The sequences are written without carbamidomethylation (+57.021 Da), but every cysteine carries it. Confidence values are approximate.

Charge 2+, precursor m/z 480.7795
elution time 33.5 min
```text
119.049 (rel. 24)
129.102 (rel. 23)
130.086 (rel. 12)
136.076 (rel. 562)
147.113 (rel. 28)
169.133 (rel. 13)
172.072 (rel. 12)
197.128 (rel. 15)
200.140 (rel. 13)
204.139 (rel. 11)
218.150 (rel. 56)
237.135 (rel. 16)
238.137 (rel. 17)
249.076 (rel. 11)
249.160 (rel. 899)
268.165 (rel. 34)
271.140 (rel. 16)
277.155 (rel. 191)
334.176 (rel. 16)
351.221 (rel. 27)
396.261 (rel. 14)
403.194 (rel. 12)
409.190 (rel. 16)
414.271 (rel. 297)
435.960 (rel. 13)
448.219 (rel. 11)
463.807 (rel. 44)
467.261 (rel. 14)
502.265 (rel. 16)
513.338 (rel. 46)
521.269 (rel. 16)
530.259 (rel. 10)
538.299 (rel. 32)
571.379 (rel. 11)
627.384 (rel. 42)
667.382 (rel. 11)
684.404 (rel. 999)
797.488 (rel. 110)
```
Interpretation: YLGNVPVAK (99%)
Calculated monoisotopic mass: 959.5440 Da
Error: +0.4 ppm
From protein: Amyloid beta precursor protein binding family B member 1 (APBB1, O00213)
Position in protein: 547-555
Species: Homo sapiens
Measured neutral mass: 959.544 Da
Order not fixed by the main ion series: P6-V7
Fragment matches: 129.102 [y1-H2O]; 130.086 [y1-NH3]; 136.076 [imm Y]; 147.113 [y1]; 169.133 [int VP-CO]; 172.072 [int GN]; 197.128 [int VP]; 200.140 [y2-H2O]; 218.150 [y2]; 249.160 [a2]; 268.165 [int PVA]; 271.140 [int GNV]; 277.155 [b2]; 334.176 [b3]; 396.261 [y4-H2O]; 414.271 [y4]; 448.219 [b4]; 513.338 [y5]; 530.259 [b5-NH3]; 627.384 [y6]; 667.382 [y7-NH3]; 684.404 [y7]; 797.488 [y8]

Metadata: The sample originates from Homo sapiens. Peptides were fragmented with HCD.